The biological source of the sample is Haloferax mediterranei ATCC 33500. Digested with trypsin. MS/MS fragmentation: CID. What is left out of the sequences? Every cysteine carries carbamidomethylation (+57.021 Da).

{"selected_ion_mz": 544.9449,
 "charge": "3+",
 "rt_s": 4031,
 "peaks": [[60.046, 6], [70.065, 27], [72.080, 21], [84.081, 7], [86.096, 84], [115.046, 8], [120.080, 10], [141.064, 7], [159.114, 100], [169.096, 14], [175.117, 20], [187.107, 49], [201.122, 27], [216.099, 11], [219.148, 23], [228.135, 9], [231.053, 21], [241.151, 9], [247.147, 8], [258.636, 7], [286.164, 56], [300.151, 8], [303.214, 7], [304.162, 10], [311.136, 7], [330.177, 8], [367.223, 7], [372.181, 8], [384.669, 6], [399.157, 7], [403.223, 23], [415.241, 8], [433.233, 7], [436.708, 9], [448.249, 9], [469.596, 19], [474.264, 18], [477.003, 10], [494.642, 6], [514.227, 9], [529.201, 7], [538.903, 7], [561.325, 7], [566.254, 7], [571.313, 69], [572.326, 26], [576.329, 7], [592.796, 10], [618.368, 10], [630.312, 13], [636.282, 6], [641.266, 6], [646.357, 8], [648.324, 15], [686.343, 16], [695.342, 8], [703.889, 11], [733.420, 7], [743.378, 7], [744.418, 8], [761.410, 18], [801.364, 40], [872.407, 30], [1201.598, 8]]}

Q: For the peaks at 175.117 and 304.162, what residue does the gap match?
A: The spacing comes out at 129.045. That corresponds to glutamate (E), residue mass 129.043.

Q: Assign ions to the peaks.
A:
70.065: P immonium
72.080: V immonium
86.096: L/I immonium
120.080: F immonium
159.114: a2
169.096: b2-H2O
175.117: y1
187.107: b2
216.099: int. TN
228.135: int. NL
286.164: y5++
300.151: int. LAD
304.162: y2
403.223: y3
415.241: b4-H2O
436.708: y8++
474.264: y4
571.313: y5
630.312: b6-H2O
648.324: b6
686.343: y6
733.420: a7
761.410: b7
801.364: y7
872.407: y8

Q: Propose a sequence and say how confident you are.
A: SVVFTNLADDPAVER (99%)

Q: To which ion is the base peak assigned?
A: The signal at m/z 159.114 is annotated a2: the first 2 residues (SV), charge 1+, minus CO.

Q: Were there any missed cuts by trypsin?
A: Zero.

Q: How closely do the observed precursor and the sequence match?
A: The theoretical value, m/z 544.9458, yields a relative error of -1.6 ppm.